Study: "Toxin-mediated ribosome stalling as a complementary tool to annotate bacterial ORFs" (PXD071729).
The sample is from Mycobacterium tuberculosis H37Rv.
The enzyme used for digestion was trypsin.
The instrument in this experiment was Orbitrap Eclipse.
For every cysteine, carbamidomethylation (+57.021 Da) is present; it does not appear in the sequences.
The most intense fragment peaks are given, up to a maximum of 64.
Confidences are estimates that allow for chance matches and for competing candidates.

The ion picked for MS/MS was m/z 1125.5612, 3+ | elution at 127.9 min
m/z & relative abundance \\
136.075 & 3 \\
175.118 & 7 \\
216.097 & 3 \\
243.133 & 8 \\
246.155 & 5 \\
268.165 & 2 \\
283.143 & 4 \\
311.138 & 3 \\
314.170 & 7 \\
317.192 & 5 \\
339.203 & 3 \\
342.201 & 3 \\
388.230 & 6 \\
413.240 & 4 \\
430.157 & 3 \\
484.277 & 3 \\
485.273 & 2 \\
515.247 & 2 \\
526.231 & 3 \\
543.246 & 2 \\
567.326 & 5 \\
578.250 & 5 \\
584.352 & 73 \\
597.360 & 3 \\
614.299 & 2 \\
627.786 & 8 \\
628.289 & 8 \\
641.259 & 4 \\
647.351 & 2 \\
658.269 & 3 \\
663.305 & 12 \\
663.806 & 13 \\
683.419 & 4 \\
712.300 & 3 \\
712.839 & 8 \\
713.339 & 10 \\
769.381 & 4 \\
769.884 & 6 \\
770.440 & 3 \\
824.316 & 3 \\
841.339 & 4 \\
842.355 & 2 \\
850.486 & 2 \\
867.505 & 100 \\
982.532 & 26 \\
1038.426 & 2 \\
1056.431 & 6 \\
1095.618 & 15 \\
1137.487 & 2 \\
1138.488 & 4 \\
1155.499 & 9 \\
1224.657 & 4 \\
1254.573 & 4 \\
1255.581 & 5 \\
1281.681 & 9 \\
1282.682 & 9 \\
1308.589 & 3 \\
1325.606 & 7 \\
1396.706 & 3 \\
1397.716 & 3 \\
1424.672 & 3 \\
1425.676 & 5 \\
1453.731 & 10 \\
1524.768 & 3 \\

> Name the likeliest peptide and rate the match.
YFNTDAESQVVAVLEALAGDGEIDPSVPVAAAR, firm, 99%

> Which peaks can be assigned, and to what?
136.075 is immonium Y | 175.118 is y1 | 216.097 is int NT | 243.133 is int LE | 246.155 is y2 | 268.165 is int PVA | 283.143 is a2 | 311.138 is b2 | 314.170 is int LEA | 317.192 is y3 | 339.203 is int PVAA | 342.201 is int VLE | 388.230 is y4 | 413.240 is int AVLE | 526.231 is b4 | 567.326 is y6-NH3 | 584.352 is y6 | 641.259 is b5 | 683.419 is y7 | 712.300 is b6 | 824.316 is b7-NH3 | 841.339 is b7 | 850.486 is y9-NH3 | 867.505 is y9 | 982.532 is y10 | 1038.426 is b9-H2O | 1056.431 is b9 | 1095.618 is y11 | 1137.487 is b10-H2O | 1155.499 is b10 | 1224.657 is y12 | 1254.573 is b11 | 1255.581 is b11 13C | 1281.681 is y13 | 1282.682 is y13 13C | 1308.589 is b12-NH3 | 1325.606 is b12 | 1396.706 is y14 | 1397.716 is y14 13C | 1424.672 is b13 | 1425.676 is b13 13C | 1453.731 is y15 | 1524.768 is y16

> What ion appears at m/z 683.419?
m/z 683.419 represents y7, namely the last 7 residues (VPVAAAR), charge 1+.